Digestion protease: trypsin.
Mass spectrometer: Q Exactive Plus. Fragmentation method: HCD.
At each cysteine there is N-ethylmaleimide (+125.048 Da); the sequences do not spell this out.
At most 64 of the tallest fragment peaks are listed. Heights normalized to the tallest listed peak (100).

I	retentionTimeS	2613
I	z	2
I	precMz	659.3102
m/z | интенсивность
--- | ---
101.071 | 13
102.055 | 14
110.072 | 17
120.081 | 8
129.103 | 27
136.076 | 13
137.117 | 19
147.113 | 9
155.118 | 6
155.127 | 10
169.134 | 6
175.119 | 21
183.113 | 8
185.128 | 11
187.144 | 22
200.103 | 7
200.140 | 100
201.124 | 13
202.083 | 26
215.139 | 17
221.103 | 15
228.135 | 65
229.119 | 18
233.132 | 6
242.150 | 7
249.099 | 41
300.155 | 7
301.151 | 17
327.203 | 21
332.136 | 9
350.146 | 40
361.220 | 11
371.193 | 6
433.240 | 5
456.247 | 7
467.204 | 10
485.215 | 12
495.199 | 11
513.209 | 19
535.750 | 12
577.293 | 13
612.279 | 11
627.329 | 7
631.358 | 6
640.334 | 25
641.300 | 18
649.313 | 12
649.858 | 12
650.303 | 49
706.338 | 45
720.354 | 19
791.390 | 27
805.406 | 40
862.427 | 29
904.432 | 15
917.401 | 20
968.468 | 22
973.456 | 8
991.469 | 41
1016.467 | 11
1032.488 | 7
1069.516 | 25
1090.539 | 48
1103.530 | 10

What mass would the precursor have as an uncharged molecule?
It is 1316.606 Da, since (m/z − 1.00728) × 2 gives that value.

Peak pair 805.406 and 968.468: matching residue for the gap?
For a gap of 163.062, the match is tyrosine (Y), with residue mass 163.063.

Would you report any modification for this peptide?
Yes. Modification(s): cyclisation to pyroglutamate on the N-terminus.

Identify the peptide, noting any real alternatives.
[Gln->pyro-Glu]-QHTYVETDSVR
Estimated probability: 99%
Alternative assignments: none found

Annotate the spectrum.
650.303	precursor-H2O++
706.338	y6
249.099	b2
805.406	y7
350.146	b3
1069.516	y9
968.468	y8
175.119	y1
513.209	b4
110.072	immonium H
221.103	a2
102.055	immonium E
136.076	immonium Y
101.071	immonium Q
577.293	y5
485.215	a4
361.220	y3
495.199	b4-H2O
612.279	b5
332.136	b3-H2O

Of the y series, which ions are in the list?
y1, y3, y5, y6, y7, y8 and y9.

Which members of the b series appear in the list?
b2, b3, b4 and b5.

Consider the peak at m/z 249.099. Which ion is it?
Ion b2 is the peak at m/z 249.099: the first 2 residues (QH), charge 1+.

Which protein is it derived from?
Coatomer subunit delta (deltaCOP, Q9W555), residues 45 to 55.